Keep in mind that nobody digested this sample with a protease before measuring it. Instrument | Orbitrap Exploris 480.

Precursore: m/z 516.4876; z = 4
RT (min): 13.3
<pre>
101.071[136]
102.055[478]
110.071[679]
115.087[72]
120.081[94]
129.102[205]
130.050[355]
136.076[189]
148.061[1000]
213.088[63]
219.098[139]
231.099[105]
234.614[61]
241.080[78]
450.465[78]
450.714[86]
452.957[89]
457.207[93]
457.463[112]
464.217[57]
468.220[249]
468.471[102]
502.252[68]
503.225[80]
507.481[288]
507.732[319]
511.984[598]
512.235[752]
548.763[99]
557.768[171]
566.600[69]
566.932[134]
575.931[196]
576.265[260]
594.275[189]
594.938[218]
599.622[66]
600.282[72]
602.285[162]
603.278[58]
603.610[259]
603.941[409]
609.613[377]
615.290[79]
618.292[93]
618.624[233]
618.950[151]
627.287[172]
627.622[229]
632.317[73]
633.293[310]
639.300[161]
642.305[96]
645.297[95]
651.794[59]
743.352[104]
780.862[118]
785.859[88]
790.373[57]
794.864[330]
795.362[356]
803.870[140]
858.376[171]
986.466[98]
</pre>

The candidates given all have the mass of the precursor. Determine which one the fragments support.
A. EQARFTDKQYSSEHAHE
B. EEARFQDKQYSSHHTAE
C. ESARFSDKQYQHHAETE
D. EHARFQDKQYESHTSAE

(B)

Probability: 99%
Fragment annotation:
ion	m/z
y(1)	148.061
prec-NH3(4+)	512.235
immonium H	110.071
prec-H2O(4+)	511.984
a(1)	102.055
b(13)-NH3(2+)	795.362
y(1)-H2O	130.050
b(13)-H2O(2+)	794.864
b(5)	633.293
b(4)-H2O	468.220
immonium Y	136.076
y(10)(2+)	594.275
b(9)-H2O(2+)	557.768
b(7)-H2O	858.376
y(15)(3+)	602.285
b(16)(3+)	639.300
b(13)(2+)	803.870
y(2)	219.098
immonium Q	101.071
a(2)	231.099
b(6)-H2O	743.352
b(8)-H2O	986.466
y(16)(3+)	645.297
immonium F	120.081
y(4)	457.207
b(5)-H2O	615.290
b(2)-H2O	241.080
b(4)-H2O(2+)	234.614
y(11)(2+)	651.794